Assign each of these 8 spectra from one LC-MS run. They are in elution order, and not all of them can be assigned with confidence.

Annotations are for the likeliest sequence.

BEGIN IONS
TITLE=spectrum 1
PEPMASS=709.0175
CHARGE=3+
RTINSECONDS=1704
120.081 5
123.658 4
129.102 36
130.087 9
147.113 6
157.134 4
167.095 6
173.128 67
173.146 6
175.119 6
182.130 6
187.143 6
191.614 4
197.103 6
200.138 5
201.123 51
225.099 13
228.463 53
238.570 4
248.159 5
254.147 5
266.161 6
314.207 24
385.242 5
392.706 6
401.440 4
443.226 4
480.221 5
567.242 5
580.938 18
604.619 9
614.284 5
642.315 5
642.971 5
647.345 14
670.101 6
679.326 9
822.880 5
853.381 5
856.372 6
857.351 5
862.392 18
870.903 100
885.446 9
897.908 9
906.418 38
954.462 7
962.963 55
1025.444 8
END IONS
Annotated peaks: 175.12 [y1] | 647.35 [y7] | 392.71 [y8^2+] | 885.45 [y9] | 443.23 [y9^2+] | 679.33 [y13^2+] | 870.90 [y17^2+] | 906.42 [y18^2+] | 604.62 [y18^3+] | 962.96 [y19^2+] | 642.32 [y19^3+] | 201.12 [b2] | 314.21 [b3] | 385.24 [b4] | 862.39 [y17-NH3^2+] | 897.91 [y18-NH3^2+] | 954.46 [y19-NH3^2+] | 173.13 [a2]
Interpretation: TVLAPGNDRNSDTHGTLGSGR
Estimated probability: 90%
Calculated mass: 2124.0308 Da
Error: -0.1 ppm

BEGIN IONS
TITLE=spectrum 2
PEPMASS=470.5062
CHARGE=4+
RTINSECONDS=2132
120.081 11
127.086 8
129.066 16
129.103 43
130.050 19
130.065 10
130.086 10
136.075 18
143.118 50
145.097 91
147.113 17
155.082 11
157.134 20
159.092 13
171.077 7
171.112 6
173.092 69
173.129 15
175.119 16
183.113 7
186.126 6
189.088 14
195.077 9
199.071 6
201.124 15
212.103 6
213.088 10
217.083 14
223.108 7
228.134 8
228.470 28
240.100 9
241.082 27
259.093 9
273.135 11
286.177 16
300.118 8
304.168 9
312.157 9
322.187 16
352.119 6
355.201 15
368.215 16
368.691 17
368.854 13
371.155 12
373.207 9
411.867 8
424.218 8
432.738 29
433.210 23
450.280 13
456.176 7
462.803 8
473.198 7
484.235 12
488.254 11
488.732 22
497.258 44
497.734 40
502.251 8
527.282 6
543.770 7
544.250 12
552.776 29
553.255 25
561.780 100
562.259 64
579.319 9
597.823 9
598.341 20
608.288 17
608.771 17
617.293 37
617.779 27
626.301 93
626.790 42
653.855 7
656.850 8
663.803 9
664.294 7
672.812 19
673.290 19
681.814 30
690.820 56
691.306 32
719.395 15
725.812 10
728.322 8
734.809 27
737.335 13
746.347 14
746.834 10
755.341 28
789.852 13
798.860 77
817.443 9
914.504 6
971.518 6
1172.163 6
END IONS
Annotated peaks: 147.11 [y1] | 598.34 [y11^2+] | 171.11 [b2] | 228.13 [b3] | 129.10 [y1-H2O] | 130.09 [y1-NH3] | 653.86 [y12-NH3^2+] | 817.44 [y15-H2O^2+] | 143.12 [a2]
Interpretation: GLGAQEQGATDHIKVQVK
Estimated probability: 60%
Next best: something else 40%

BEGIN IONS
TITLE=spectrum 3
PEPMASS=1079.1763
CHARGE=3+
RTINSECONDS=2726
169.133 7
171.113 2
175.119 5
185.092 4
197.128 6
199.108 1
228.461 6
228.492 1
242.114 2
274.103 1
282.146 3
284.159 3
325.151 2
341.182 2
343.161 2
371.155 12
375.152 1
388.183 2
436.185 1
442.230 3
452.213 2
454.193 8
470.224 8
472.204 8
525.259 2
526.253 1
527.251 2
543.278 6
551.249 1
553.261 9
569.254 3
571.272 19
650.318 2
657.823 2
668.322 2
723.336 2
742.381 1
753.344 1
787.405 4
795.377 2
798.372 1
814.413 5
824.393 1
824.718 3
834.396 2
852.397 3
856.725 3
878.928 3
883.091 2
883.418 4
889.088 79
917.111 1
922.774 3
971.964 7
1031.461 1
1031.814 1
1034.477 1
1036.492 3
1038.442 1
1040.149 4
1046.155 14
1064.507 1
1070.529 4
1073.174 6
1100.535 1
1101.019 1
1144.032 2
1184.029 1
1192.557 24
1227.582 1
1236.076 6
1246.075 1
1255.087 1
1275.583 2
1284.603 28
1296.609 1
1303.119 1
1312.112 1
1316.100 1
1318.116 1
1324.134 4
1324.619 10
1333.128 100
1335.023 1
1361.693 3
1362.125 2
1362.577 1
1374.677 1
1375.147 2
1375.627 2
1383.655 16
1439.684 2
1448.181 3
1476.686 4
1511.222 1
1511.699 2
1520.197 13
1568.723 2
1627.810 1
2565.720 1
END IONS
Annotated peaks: 175.12 [y1] | 787.41 [y8] | 1070.53 [y11] | 742.38 [y15^2+] | 1627.81 [y17] | 814.41 [y17^2+] | 878.93 [y18^2+] | 971.96 [y20^2+] | 1144.03 [y23^2+] | 1192.56 [y24^2+] | 1236.08 [y25^2+] | 1284.60 [y26^2+] | 1333.13 [y27^2+] | 1383.66 [y28^2+] | 1448.18 [y29^2+] | 1476.69 [y30^2+] | 1520.20 [y31^2+] | 1568.72 [y32^2+] | 1046.16 [y32^3+] | 197.13 [b2] | 284.16 [b3] | 341.18 [b4] | 470.22 [b5] | 571.27 [b6] | 668.32 [b7] | 852.40 [b9] | 1036.49 [b11] | 527.25 [y11-NH3^2+] | 1296.61 [y13-NH3] | 1184.03 [y24-NH3^2+] | 1324.13 [y27-H2O^2+] | 1324.62 [y27-NH3^2+] | 1375.15 [y28-NH3^2+] | 1511.70 [y31-NH3^2+] | 452.21 [b5-H2O] | 553.26 [b6-H2O] | 650.32 [b7-H2O] | 834.40 [b9-H2O] | 1275.58 [b13-H2O] | 169.13 [a2] | 442.23 [a5] | 543.28 [a6] | 1073.17 [precursor-H2O^3+] | 171.11 [internal GL] | 185.09 [internal PS] | 199.11 [internal TP] | 242.11 [internal PSG] | 274.10 [internal SGE] | 282.15 [internal PPS] | 371.16 [internal PSGE] | 375.15 [internal SGET] | 472.20 [internal PSGET] | 569.25 [internal PSGETP]
Interpretation: VPSGETPPSPSQEGEEGSGLSRPGEAGLGGQER
Estimated probability: 99%
Calculated mass: 3234.5025 Da
Error: +1.4 ppm

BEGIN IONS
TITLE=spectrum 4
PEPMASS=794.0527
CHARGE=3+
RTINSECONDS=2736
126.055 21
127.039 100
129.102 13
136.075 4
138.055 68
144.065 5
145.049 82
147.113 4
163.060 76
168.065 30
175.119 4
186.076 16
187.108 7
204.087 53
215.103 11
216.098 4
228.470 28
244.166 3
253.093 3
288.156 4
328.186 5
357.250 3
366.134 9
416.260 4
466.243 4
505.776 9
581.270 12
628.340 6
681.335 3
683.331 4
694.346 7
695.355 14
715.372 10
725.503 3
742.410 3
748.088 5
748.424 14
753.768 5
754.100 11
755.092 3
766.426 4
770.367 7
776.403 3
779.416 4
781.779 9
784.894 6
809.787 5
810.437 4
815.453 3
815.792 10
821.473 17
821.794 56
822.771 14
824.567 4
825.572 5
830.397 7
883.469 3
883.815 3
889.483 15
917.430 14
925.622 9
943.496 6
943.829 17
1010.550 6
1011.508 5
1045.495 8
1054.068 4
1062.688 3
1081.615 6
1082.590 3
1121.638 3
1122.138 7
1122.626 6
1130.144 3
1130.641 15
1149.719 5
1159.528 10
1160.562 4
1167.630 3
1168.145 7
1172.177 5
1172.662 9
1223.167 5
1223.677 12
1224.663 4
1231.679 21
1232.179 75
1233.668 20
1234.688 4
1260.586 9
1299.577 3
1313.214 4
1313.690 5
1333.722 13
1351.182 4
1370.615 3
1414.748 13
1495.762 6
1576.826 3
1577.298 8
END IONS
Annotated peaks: 147.11 [y1] | 766.43 [y7] | 1010.55 [y9] | 505.78 [y9^2+] | 683.33 [b7] | 770.37 [b8] | 1299.58 [b13] | 1370.62 [b14] | 129.10 [y1-H2O] | 187.11 [y2-NH3] | 748.42 [y7-H2O]
Interpretation: KPGDGEVSPSTEDAPFQHSPLGK
Estimated probability: 90%
Calculated mass: 2379.1343 Da
Error: +0.8 ppm

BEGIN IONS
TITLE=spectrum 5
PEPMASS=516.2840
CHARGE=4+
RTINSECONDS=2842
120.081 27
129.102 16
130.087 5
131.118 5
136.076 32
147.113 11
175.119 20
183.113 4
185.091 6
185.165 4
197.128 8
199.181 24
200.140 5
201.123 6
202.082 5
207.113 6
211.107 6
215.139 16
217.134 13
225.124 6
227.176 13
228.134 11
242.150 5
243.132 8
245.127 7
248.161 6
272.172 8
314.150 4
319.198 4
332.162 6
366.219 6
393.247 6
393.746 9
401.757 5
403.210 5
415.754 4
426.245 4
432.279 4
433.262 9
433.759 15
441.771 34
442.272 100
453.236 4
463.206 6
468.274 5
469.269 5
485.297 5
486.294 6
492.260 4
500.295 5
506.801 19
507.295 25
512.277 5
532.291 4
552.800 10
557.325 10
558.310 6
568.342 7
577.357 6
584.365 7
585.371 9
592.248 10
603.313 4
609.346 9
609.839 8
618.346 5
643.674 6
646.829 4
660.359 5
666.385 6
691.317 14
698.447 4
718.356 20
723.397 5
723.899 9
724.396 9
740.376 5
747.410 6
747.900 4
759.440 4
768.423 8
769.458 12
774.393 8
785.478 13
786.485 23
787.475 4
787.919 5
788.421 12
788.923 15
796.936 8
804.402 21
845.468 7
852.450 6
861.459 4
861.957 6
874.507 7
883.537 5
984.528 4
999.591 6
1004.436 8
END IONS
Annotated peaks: 147.11 [y1] | 426.25 [y4] | 660.36 [y6] | 774.39 [y7] | 984.53 [y9] | 747.41 [y14^2+] | 796.94 [y15^2+] | 861.46 [y16^2+] | 228.13 [b2] | 129.10 [y1-H2O] | 130.09 [y1-NH3] | 201.12 [y2-NH3] | 787.92 [y15-H2O^2+] | 788.42 [y15-NH3^2+] | 852.45 [y16-H2O^2+] | 211.11 [b2-NH3] | 453.24 [b4-NH3] | 200.14 [a2] | 120.08 [imm. F] | 788.92 [y15-NH3^2+ 13C] | 861.96 [y16^2+ 13C]
Interpretation: VQLEVGRPQAPLNSFHAAK
Estimated probability: 90%
Calculated mass: 2061.1120 Da
Error: -2.5 ppm

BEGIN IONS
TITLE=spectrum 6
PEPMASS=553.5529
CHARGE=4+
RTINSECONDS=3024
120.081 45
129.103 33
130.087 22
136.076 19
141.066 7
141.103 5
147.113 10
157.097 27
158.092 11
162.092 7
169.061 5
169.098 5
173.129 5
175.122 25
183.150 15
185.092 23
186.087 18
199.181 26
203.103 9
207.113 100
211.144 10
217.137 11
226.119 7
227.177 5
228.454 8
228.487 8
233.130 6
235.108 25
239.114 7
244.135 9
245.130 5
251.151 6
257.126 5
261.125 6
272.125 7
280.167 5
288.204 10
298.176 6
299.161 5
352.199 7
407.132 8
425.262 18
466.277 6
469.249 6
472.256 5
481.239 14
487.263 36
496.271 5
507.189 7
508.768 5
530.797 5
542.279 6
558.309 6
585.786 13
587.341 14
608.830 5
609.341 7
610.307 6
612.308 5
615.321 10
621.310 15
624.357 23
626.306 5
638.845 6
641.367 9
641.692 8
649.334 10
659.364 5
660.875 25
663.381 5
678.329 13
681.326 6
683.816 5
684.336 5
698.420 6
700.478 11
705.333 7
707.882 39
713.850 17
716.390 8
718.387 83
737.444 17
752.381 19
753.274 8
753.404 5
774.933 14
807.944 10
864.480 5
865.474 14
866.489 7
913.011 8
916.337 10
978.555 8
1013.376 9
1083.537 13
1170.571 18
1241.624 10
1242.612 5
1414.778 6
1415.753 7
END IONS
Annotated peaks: 175.12 [y1] | 487.26 [y5] | 244.14 [y5^2+] | 615.32 [y6] | 752.38 [y7] | 865.47 [y8] | 978.56 [y9] | 558.31 [y10^2+] | 608.83 [y11^2+] | 659.36 [y12^2+] | 1414.78 [y13] | 707.88 [y13^2+] | 472.26 [y13^3+] | 807.94 [y15^2+] | 864.48 [y16^2+] | 913.01 [y17^2+] | 641.37 [y18^3+] | 203.10 [b2] | 158.09 [y1-NH3] | 469.25 [y5-H2O] | 299.16 [y6-H2O^2+] | 185.09 [b2-H2O] | 272.13 [b3-H2O] | 226.12 [internal PAG] | 280.17 [internal PLS-H2O] | 298.18 [internal PLS] | 352.20 [internal THL] | 663.38 [internal PTTHLI]
Interpretation: TTSPPLSIPTTHLIHQPAGSR
Estimated probability: 99%
Calculated mass: 2210.1808 Da
Error: +0.8 ppm

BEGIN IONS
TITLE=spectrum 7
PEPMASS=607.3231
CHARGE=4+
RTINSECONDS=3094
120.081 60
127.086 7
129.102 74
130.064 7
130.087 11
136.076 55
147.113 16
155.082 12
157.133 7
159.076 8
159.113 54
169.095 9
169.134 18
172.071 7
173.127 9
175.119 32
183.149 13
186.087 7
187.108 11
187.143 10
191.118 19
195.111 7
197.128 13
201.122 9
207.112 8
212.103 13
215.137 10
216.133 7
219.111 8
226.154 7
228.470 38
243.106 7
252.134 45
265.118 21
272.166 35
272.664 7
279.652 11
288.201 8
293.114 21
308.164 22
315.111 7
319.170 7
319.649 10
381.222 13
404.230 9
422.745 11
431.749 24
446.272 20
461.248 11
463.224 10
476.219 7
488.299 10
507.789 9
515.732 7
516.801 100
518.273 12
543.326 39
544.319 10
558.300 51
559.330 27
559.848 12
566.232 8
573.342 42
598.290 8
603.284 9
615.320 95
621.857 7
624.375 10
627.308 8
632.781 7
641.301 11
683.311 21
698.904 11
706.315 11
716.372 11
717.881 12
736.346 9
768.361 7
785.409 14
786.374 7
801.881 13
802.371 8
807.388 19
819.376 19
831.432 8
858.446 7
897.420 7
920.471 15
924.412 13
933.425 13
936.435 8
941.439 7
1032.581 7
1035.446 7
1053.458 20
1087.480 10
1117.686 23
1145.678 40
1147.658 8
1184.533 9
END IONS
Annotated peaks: 175.12 [y1] | 319.17 [y3] | 518.27 [y5] | 615.32 [y6] | 308.16 [y6^2+] | 716.37 [y7] | 819.38 [y8] | 933.43 [y9] | 515.73 [y10^2+] | 1087.48 [y11] | 1184.53 [y12] | 641.30 [y13^2+] | 624.38 [b6] | 381.22 [b7^2+] | 431.75 [b8^2+] | 488.30 [b9^2+] | 1032.58 [b10] | 516.80 [b10^2+] | 1145.68 [b11] | 573.34 [b11^2+] | 621.86 [b12^2+] | 698.90 [b14^2+] | 598.29 [y6-NH3] | 632.78 [y13-NH3^2+] | 127.09 [b2-NH3^2+] | 422.75 [b8-H2O^2+] | 507.79 [b10-H2O^2+] | 1117.69 [a11] | 252.13 [internal PPG] | 315.11 [internal PNC]
Interpretation: RLSGPLHTLGIPPGPNCTPAQGSR
Estimated probability: 99%
Calculated mass: 2425.2648 Da
Error: -0.6 ppm

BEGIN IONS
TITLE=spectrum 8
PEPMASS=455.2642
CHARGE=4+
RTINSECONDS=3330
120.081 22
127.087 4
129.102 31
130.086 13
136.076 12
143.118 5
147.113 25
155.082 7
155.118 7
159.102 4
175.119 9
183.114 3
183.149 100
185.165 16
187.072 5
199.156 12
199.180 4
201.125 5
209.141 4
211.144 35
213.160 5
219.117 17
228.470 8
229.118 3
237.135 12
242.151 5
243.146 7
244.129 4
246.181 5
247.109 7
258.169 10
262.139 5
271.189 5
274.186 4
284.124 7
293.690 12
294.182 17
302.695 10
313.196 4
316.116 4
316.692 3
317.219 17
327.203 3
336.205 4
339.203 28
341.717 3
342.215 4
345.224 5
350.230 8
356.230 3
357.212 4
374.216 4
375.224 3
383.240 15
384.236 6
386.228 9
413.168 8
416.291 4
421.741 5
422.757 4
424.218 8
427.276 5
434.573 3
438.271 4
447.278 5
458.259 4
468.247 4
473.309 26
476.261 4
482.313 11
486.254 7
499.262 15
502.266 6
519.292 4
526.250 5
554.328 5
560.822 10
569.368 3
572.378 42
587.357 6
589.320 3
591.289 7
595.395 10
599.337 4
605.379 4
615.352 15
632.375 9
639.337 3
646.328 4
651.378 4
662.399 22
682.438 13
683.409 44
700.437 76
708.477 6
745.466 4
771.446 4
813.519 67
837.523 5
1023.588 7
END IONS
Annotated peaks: 147.11 [y1] | 246.18 [y2] | 383.24 [y3] | 482.31 [y4] | 595.40 [y5] | 708.48 [y6] | 837.52 [y7] | 1023.59 [y9] | 560.82 [y10^2+] | 374.22 [y10^3+] | 213.16 [b2] | 569.37 [b5] | 129.10 [y1-H2O] | 130.09 [y1-NH3] | 438.27 [b4-H2O] | 185.17 [a2]
Interpretation: VIKDIEPGEELLVHVK
Estimated probability: 90%
Calculated mass: 1817.0299 Da
Error: -1.2 ppm

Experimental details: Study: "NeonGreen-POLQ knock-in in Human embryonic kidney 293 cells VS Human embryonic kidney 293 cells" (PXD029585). Material from Homo sapiens was analysed. Nuclear extracts (5 mg) immunoprecipitated with mNeonGreen-Trap magnetic agarose beads, on-bead trypsin/LysC digestion, C18 StageTip desalting; label-free nanoLC-MS/MS on Orbitrap Exploris 480. Sample details: strain: HEK-293T; material: nuclear extract; extract: mNeonGreen-Trap immunoprecipitation. Proteins were digested with trypsin. Acquired on Orbitrap Exploris 480 with HCD.